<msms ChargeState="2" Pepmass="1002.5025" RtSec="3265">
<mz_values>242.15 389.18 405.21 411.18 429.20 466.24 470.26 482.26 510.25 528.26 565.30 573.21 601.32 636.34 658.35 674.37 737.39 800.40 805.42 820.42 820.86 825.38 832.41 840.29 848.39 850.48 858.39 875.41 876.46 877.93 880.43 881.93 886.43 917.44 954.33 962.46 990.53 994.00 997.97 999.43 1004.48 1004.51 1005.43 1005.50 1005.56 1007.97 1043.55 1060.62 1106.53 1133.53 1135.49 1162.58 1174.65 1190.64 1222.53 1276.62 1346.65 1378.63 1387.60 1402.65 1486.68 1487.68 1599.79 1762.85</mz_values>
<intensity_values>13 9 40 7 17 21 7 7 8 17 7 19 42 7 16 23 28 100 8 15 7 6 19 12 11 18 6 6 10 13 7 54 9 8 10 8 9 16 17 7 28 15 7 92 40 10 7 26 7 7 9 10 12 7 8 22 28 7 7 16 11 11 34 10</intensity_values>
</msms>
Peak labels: 832.41 (y7) | 1346.65 (y12) | 1599.79 (y15 +PGV) | 800.40 (y15^2+) | 1762.85 (y16 +Y) | 881.93 (y16^2+) | 242.15 (b2 +IQ) | 405.21 (b3 +Y) | 658.35 (b6 +PGV) | 1043.55 (b10) | 389.18 (internal QYP)
Assignment: IQYPGVANSIESDIENVR
P(correct): 0.90
Elemental formula: C86H138N24O31; Calculated mass: 2002.9960 Da; Precursor error: -2.8 ppm; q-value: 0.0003; Observed mass: 2002.990 Da; Order not fixed by the main ion series: I1-Q2, P4-V6, A7-I10, S12-R18

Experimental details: Taxon: Arabidopsis thaliana. Experimental condition: extract: IgG bead affinity purification, in-gel tryptic digest. The digesting enzyme was trypsin. The mass spectrometer was maXis.